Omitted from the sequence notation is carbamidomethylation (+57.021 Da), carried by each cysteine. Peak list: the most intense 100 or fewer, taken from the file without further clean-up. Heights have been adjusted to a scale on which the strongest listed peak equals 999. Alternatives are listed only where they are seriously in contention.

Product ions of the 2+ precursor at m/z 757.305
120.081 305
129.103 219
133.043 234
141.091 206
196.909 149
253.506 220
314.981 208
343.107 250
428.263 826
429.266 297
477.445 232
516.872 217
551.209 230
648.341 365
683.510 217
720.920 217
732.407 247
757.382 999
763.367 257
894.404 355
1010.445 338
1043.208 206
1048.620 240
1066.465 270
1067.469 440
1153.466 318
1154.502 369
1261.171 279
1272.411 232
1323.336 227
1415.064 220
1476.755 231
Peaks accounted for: 428.263 = y4 | 648.341 = y6 +GY | 763.367 = y7 +D | 894.404 = y8 +M | 1066.465 = y10 +GD | 1153.466 = y11 +S | 343.107 = b3-H2O | 133.043 = Imm-C(cam) | 429.266 = y4 M+1
Best candidate: EACSGDMDGYPGVR
Probability correct: 0.90
Modified residues: only the fixed ones | Bonds covered: 6 of 13 | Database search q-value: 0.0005 | Observed mass: 1512.595 Da

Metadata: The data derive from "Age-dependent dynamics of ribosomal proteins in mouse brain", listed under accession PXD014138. The sample analysed here came from Mus musculus. Peptides were produced with trypsin as the protease. Mass spectrometer used: Orbitrap Fusion.